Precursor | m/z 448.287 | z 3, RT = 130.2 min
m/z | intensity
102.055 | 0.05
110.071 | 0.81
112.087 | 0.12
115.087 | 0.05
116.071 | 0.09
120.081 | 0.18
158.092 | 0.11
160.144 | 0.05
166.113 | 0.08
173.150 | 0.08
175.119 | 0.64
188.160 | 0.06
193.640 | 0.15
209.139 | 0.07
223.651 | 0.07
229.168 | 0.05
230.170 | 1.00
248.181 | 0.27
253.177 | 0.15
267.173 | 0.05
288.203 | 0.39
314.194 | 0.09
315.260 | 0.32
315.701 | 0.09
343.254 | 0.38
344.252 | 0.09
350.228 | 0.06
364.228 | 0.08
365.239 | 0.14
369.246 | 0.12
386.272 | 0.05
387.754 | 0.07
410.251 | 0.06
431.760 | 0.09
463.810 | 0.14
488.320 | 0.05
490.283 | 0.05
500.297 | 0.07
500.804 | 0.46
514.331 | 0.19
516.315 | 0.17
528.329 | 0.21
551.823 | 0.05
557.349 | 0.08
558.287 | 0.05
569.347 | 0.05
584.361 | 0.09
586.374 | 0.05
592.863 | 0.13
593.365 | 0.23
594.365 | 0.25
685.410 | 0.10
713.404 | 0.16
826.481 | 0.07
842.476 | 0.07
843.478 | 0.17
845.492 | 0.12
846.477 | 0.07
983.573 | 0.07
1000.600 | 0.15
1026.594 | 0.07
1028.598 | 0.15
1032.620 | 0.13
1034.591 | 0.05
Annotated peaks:
y1 +R 175.12
y2 +L 288.20
y4^2+ +K[TMT6plex]E 387.75
y6 +PE 1000.60
y6^2+ 500.80
b1 +[TMT6plex]-I 343.25
b3 +PE 569.35
b4^2+ +K[TMT6plex] 463.81
b5^2+ +E 528.33
y1-NH3 158.09
y6-NH3 983.57
a1 315.26
int. PEK[TMT6plex] 584.36
int. PEK[TMT6plex]E 713.40
imm E 102.06
imm R-NH3 112.09
whole tag 230.17
Proposed peptide: [TMT6plex]-IPEK[TMT6plex]ELR (prob. 95%)
Mods: a TMT 6/10/11-plex tag on the N-terminus and a TMT 6/10/11-plex tag on K4; Chemical formula: C55[13C]8H109N13[15N]2O16; Calculated monoisotopic mass: 1341.8386 Da; Bond coverage: 5 of 6; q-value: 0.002; Observed mass: 1341.839 Da; Order not fixed by the main ion series: P2-E3

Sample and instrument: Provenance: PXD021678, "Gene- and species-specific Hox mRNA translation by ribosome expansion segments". The specimen is from Mus musculus. Digest: trypsin. Recorded with HCD fragmentation (instrument: LTQ Orbitrap Elite).